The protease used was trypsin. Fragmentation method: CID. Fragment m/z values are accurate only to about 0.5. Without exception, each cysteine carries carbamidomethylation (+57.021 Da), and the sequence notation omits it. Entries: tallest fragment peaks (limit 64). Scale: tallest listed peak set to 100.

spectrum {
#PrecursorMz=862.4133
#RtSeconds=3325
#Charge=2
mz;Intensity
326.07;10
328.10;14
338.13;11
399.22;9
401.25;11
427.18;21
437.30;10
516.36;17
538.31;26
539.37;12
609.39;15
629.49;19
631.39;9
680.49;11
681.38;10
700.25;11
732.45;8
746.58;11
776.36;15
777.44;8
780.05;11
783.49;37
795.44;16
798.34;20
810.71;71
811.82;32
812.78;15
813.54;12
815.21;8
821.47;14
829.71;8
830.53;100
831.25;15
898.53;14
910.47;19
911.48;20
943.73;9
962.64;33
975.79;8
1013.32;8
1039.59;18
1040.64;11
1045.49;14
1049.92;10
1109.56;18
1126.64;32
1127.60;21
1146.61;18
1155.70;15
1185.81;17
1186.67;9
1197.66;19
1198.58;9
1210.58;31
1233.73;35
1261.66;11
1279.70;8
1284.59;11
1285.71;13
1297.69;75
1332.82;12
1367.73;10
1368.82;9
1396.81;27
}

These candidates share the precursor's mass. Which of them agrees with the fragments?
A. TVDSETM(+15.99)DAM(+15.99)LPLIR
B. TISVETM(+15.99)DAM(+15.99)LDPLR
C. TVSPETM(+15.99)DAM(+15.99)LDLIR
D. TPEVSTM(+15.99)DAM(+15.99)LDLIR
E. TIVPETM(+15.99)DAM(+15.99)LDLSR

Candidate D.

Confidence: 99%
Peak identities:
ion	m/z
b3	328.10
a4	399.22
y3	401.25
b4	427.18
y4	516.36
y5	629.49
y6	776.36
y6 13C	777.44
y8	962.64
y9	1109.56
y10	1210.58
y11	1297.69
y12	1396.81